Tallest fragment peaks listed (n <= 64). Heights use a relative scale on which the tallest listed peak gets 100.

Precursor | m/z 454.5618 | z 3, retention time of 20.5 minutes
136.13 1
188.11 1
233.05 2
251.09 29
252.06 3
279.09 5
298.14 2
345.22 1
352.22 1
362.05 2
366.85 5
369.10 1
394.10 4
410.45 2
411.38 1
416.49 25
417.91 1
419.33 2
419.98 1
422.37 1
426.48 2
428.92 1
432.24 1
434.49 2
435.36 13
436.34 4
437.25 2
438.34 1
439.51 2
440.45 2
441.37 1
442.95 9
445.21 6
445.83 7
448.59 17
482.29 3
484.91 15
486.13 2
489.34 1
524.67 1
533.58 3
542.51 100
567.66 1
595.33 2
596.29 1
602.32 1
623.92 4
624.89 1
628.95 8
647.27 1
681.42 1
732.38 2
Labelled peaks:
y4	482.29
y5	595.33
y6++	366.85
y7++	435.36
y8++	484.91
y9++	542.51
y9+++	362.05
y10++	623.92
y10+++	416.49
b2	279.09
b3	394.10
a2	251.09
precursor-H2O+++	448.59
y5 13C	596.29
Potential peptides:
1) DYDVHHLHRGL - almost certain
Mods: none | Elemental formula: C60H88N20O17 | Precursor mass error: -0.0 ppm | Explained intensity: 72% | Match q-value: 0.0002 | Observed mass: 1360.664 Da | Order not fixed by the main ion series: H8-L11

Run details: Sample conditions: run type: standard; material: synthetic tryptic peptide pool. Precursors were fragmented using CID; instrument: Orbitrap Fusion ETD. Low-resolution MS/MS; allow 0.5 m/z on fragment masses. The sample consists of synthetic peptides.